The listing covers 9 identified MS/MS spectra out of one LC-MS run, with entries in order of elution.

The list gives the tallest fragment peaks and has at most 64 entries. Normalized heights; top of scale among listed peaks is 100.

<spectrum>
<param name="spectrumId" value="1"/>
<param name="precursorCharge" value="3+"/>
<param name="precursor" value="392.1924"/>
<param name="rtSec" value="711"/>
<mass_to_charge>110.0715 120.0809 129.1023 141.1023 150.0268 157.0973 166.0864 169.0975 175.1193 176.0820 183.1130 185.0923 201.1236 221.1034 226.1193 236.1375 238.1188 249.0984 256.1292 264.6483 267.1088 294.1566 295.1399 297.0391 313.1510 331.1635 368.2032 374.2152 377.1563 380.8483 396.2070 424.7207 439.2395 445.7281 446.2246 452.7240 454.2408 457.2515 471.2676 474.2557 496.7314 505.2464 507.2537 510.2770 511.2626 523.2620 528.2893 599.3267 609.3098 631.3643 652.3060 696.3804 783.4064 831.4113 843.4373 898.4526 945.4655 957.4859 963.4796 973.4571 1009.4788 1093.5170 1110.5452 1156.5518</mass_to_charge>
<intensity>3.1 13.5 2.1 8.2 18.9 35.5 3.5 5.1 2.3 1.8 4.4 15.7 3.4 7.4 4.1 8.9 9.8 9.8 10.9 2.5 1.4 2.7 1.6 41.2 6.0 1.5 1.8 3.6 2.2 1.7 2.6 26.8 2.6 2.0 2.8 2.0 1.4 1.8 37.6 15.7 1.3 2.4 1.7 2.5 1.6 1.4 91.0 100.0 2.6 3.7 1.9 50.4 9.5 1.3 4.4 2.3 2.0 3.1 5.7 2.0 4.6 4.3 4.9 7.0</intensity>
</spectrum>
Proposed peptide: EHQKERNSF (probable)
Elemental formula: C49H75N17O17
Bond coverage: 4 of 8
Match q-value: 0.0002
Protein match: CDK5 regulatory subunit-associated protein 2 (CDK5RAP2, Q96SN8)
Protein's organism: Homo sapiens
Observed mass: 1173.555 Da
Residues whose order the peaks leave open: E1-H2, Q3-K4, R6-S8
Annotated peaks: Imm-H 110.0715 | Imm-F 120.0809 | y1 166.0864 | b2-H2O 249.0984 | b2 267.1088 | b3-H2O 377.1563 | y7-H2O++ 445.7281 | y7-NH3++ 446.2246 | b7-H2O++ 452.7240 | b8-NH3++ 496.7314 | b8++ 505.2464 | b4 523.2620 | b5 652.3060 | b8 1009.4788

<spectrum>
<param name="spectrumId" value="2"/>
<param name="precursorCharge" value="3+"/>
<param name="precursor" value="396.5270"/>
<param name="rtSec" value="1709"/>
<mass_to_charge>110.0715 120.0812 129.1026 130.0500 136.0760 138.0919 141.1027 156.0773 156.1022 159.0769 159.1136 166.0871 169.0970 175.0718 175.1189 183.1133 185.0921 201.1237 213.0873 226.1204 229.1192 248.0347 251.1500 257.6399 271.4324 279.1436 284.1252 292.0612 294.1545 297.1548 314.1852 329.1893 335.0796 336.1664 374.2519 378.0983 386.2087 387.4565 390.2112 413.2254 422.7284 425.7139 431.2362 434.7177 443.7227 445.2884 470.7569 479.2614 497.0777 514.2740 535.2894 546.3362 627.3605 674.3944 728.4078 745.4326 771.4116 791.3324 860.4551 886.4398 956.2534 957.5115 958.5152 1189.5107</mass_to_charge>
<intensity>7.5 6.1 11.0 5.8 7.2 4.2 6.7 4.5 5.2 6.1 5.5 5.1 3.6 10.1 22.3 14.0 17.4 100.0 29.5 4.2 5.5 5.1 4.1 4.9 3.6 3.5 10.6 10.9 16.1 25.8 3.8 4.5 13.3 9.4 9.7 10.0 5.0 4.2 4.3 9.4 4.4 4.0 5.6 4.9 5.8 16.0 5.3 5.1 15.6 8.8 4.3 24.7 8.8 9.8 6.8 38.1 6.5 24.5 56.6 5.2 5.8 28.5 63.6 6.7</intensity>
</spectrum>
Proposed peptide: DSVDGSLTHTR (probable)
Elemental formula: C47H78N16O20
Bond coverage: 6 of 10
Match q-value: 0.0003
Protein match: Tensin-2 (TNS2, Q63HR2)
Protein's organism: Homo sapiens
Observed mass: 1186.559 Da
Residues whose order the peaks leave open: D1-V3, G5-S6, H9-T10
Annotated peaks: Imm-H 110.0715 | a2 175.0718 | y1 175.1189 | y4++ 257.6399 | b3-H2O 284.1252 | y5++ 314.1852 | y7++ 386.2087 | y3 413.2254 | y8-H2O++ 434.7177 | y8++ 443.7227 | y4 514.2740 | y5 627.3605 | y7 771.4116 | y8 886.4398
Another precursor seems to contribute: DLPDAQTAAKR/3 at m/z 395.88, with b2 229.1192 | y3 374.2519 | y4 445.2884 | y5 546.3362 | y6 674.3944 | y7 745.4326 | y8 860.4551 | y9 957.5115

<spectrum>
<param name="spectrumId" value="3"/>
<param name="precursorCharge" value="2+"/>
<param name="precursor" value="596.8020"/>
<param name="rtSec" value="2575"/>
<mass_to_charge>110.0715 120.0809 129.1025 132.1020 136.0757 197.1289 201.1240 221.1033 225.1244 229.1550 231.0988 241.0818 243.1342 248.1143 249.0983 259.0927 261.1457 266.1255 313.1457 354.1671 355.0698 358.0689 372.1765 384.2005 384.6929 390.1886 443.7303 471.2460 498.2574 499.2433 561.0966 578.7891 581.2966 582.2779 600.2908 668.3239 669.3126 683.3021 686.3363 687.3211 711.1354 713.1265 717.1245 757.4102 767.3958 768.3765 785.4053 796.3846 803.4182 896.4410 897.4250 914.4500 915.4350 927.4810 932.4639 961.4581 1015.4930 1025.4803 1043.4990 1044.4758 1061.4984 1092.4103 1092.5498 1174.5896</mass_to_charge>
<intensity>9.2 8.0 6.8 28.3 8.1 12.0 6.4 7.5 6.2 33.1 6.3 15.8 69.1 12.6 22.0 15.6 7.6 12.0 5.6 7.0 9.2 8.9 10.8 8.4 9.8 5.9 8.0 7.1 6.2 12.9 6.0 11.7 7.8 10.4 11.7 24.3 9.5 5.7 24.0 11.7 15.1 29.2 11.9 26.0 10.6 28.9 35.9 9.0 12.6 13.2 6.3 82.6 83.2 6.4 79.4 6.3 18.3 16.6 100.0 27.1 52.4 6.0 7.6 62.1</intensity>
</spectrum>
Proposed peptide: QHIHTSVEEL (probable)
Elemental formula: C51H81N15O18
Bond coverage: 4 of 9
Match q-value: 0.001
Protein match: Microtubule-actin cross-linking factor 1, isoforms 1/2/3/4/5 (MACF1, Q9UPN3)
Protein's organism: Homo sapiens
Observed mass: 1191.589 Da
Residues whose order the peaks leave open: Q1-H2, I3-V7
Annotated peaks: Imm-H 110.0715 | y1 132.1020 | internal EE-CO 231.0988 | internal EE-H2O 241.0818 | y2-H2O 243.1342 | b2-H2O 248.1143 | b2-NH3 249.0983 | internal EE 259.0927 | y2 261.1457 | b2 266.1255 | y3-H2O 372.1765 | y3 390.1886 | y4-H2O 471.2460 | b4-H2O 498.2574 | b4-NH3 499.2433 | b5-NH3 600.2908 | b6-H2O 686.3363 | b6-NH3 687.3211 | b7-H2O 785.4053 | y7-H2O 796.3846 | b7 803.4182 | b8-H2O 914.4500 | b8-NH3 915.4350 | y8 927.4810 | b8 932.4639 | b9-H2O 1043.4990 | b9-NH3 1044.4758 | b9 1061.4984

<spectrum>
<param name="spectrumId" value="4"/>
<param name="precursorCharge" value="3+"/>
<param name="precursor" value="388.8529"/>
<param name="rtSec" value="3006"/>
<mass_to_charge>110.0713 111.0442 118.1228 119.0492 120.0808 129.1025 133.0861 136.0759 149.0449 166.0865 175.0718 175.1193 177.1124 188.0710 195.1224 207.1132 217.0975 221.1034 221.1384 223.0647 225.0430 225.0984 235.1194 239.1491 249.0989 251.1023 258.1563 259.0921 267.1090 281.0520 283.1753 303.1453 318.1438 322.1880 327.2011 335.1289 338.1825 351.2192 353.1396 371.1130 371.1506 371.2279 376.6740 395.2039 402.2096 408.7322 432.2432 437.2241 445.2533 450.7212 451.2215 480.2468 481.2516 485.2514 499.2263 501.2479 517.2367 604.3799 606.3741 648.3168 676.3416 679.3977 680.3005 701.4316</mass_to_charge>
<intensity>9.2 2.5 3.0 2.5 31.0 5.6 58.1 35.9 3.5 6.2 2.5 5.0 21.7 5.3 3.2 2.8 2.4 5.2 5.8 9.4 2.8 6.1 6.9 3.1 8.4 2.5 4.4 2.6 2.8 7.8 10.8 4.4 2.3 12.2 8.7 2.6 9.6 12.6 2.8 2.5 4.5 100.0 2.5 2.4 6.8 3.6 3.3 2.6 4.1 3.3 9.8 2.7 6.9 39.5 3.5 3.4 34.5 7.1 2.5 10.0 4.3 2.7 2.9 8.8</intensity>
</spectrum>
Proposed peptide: TRSGDYYRF (secure)
Elemental formula: C52H73N15O16
Bond coverage: 6 of 8
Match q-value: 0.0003
Protein match: Desmoplakin (DSP, P15924)
Protein's organism: Homo sapiens
Observed mass: 1163.537 Da
Residues whose order the peaks leave open: T1-R2, S3-G4
Annotated peaks: Imm-F 120.0808 | Imm-Y 136.0759 | y1 166.0865 | b2 258.1563 | y2 322.1880 | b4 402.2096 | y3 485.2514 | b5-H2O 499.2263 | b5 517.2367 | y4 648.3168 | b6 680.3005

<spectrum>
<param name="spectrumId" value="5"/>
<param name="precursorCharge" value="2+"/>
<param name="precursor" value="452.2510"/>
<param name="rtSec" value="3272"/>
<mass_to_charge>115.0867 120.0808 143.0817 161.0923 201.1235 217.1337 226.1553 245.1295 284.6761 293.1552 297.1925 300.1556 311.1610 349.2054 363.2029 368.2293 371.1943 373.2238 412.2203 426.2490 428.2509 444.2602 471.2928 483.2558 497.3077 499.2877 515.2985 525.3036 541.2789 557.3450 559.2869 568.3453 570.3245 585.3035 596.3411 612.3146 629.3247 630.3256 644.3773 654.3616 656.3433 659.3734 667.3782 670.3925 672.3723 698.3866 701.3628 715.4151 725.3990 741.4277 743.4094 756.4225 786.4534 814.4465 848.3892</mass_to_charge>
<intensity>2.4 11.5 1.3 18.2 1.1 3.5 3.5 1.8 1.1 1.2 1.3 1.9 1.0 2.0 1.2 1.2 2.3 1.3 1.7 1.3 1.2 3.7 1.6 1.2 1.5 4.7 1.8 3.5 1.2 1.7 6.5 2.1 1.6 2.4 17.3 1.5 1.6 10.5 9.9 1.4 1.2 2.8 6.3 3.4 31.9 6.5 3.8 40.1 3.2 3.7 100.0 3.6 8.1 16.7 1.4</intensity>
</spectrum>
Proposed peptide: FPKADLAAA (secure)
Elemental formula: C42H66N10O12
Bond coverage: 8 of 8
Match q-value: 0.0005
Protein match: Plexin domain-containing protein 2 (PLXDC2, Q6UX71)
Protein's organism: Homo sapiens
Observed mass: 902.487 Da
Residues whose order the peaks leave open: none
Annotated peaks: Imm-F 120.0808 | y2-H2O 143.0817 | y2 161.0923 | a2 217.1337 | internal PK 226.1553 | b2 245.1295 | internal PKA 297.1925 | internal ADL 300.1556 | b7-H2O++ 363.2029 | internal ADLA 371.1943 | b3 373.2238 | internal PKAD 412.2203 | b4-H2O 426.2490 | internal KADL 428.2509 | b4 444.2602 | internal PKADL 525.3036 | b5-H2O 541.2789 | b5 559.2869 | internal PKADLA 596.3411 | a6 644.3773 | b6-H2O 654.3616 | y7 659.3734 | b6 672.3723 | a7 715.4151 | b7-H2O 725.3990 | b7 743.4094 | y8 756.4225 | a8 786.4534 | b8 814.4465

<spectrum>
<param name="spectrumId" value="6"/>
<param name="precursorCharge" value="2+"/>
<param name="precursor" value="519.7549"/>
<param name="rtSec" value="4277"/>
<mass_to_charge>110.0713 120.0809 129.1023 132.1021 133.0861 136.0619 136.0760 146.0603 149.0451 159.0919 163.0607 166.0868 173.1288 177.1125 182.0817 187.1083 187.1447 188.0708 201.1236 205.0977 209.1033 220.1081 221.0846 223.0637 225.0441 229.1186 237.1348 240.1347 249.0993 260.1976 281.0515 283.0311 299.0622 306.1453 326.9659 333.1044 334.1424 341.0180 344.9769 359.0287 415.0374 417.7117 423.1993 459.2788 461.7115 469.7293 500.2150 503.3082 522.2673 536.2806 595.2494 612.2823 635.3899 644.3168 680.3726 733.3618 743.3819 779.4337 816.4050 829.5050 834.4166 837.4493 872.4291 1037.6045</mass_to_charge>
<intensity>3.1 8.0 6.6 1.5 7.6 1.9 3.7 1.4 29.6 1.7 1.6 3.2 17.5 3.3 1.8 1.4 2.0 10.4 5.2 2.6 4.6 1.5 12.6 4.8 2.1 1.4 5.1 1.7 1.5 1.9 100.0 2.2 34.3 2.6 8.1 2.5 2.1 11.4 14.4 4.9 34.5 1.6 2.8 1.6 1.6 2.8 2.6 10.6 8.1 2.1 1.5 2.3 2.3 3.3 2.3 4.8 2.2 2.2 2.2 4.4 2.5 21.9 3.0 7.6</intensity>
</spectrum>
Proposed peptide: VHGLDPNTW (probable)
Elemental formula: C47H67N13O14
Bond coverage: 4 of 8
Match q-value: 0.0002
Protein match: Phosphatidylinositol transfer protein beta isoform (PITPNB, P48739)
Protein's organism: Homo sapiens
Observed mass: 1037.495 Da
Residues whose order the peaks leave open: V1-H2, G3-D5, P6-N7
Annotated peaks: Imm-H 110.0713 | Imm-W 159.0919 | y1 205.0977 | b2 237.1348 | y2 306.1453 | b8++ 417.7117 | y8-NH3++ 461.7115 | y4-NH3 500.2150 | b5 522.2673 | b7 733.3618 | b8-H2O 816.4050 | b8 834.4166

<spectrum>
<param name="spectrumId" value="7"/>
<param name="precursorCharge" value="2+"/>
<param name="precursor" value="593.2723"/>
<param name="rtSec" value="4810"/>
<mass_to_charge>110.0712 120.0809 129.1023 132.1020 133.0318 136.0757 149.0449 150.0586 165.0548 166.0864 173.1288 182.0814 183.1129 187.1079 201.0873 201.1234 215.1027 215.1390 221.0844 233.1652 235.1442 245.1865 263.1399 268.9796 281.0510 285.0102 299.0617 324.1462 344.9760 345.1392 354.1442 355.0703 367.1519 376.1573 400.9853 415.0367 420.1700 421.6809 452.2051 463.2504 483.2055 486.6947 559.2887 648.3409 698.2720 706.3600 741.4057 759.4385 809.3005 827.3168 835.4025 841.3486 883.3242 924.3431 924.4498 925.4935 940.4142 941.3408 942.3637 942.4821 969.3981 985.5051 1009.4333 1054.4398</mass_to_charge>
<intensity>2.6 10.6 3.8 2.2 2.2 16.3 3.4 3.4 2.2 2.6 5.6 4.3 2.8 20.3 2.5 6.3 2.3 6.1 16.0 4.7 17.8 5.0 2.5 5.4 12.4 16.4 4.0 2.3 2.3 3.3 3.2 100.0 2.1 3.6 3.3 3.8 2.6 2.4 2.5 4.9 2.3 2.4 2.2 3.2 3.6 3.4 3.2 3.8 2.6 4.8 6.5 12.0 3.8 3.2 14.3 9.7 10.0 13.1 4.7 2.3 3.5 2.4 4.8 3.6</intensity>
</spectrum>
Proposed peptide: WHQMDENLL (probable)
Elemental formula: C52H76N14O16S
Bond coverage: 6 of 8
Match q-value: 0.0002
Protein match: GATOR2 complex protein WDR24 (WDR24, Q96S15)
Protein's organism: Homo sapiens
Observed mass: 1184.530 Da
Residues whose order the peaks leave open: W1-H2, M4-D5
Annotated peaks: Imm-H 110.0712 | y1 132.1020 | y2 245.1865 | b2 324.1462 | b3 452.2051 | b5 698.2720 | b6-H2O 809.3005 | b6 827.3168 | b8 1054.4398

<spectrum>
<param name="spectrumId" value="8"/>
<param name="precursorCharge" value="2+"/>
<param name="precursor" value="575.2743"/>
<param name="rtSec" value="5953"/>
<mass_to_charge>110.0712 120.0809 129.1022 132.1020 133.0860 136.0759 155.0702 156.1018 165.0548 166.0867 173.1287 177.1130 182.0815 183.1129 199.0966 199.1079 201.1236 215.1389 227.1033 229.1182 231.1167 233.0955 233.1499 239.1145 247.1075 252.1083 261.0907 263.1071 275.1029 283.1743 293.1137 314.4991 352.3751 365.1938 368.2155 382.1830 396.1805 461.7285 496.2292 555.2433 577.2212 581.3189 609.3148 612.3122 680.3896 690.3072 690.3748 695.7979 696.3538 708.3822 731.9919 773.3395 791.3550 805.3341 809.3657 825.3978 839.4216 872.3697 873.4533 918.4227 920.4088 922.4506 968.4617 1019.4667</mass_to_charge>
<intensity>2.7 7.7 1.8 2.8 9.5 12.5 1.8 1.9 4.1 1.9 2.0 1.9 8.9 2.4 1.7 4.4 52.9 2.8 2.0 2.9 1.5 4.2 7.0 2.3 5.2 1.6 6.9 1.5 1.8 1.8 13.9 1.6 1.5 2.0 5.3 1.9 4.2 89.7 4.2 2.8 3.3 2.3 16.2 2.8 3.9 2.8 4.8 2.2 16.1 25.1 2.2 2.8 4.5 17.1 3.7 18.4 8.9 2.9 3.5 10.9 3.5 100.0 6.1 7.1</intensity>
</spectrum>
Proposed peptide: HTAWLVMEY (secure)
Elemental formula: C54H76N12O14S
Bond coverage: 6 of 8
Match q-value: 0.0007
Observed mass: 1148.534 Da
Residues whose order the peaks leave open: H1-T2, A3-W4
Annotated peaks: Imm-H 110.0712 | Imm-Y 136.0759 | y1 182.0815 | b2 239.1145 | y2-H2O 293.1137 | b4 496.2292 | a5 581.3189 | b5 609.3148 | a6 680.3896 | b6-H2O 690.3748 | b6 708.3822 | b7 839.4216 | b8 968.4617

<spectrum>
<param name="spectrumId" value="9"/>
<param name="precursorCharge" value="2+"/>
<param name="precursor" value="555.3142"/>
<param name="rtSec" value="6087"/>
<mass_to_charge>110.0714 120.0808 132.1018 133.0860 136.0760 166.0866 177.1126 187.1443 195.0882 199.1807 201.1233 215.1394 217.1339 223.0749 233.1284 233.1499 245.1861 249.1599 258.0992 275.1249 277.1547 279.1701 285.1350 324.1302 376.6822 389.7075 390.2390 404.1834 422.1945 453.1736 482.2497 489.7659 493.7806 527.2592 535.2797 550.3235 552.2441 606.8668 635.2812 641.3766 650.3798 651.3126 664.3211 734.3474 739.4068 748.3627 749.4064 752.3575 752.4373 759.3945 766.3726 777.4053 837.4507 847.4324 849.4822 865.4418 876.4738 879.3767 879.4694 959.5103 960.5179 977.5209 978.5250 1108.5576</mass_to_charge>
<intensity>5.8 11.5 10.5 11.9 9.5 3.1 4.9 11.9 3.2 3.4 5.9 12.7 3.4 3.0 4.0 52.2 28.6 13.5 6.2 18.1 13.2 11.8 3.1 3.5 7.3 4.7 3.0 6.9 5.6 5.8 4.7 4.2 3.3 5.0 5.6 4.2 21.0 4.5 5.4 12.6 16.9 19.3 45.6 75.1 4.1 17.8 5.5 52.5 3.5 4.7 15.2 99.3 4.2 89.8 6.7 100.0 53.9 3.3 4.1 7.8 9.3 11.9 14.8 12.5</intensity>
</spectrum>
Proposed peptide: GHEEVVTLLL (secure)
Elemental formula: C50H84N12O16
Bond coverage: 8 of 9
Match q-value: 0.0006
Protein match: Protein TANC1 (TANC1, Q9C0D5)
Protein's organism: Homo sapiens
Observed mass: 1108.614 Da
Residues whose order the peaks leave open: G1-H2
Annotated peaks: Imm-H 110.0714 | y1 132.1018 | internal TL-CO 187.1443 | b2 195.0882 | internal VT 201.1233 | internal TL 215.1394 | y2 245.1861 | b3 324.1302 | b7++ 376.6822 | b4 453.1736 | b9++ 489.7659 | b5 552.2441 | b6 651.3126 | b7-H2O 734.3474 | b7 752.3575 | a8 837.4507 | b8-H2O 847.4324 | b8 865.4418 | b9-H2O 960.5179 | b9 978.5250
Another precursor seems to contribute: HHFLELVTL/2 at m/z 554.81, with y2 233.1499 | b2 275.1249 | b3 422.1945 | b4 535.2797 | b5 664.3211 | b6 777.4053 | b7 876.4738 | b8 977.5209

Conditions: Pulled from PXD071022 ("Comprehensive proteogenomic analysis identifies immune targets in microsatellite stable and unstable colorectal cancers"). The sample was taken from Homo sapiens. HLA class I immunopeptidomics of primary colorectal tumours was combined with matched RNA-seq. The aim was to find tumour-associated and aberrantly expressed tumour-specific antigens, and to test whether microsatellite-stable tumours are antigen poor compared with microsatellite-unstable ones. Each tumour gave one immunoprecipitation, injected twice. The sample: material: primary tumor tissue (colon); clinical group: colorectal adenocarcinoma; extract: HLA class I peptides (W6/32 immunoprecipitation). Protease: none. Recorded on Orbitrap Ascend.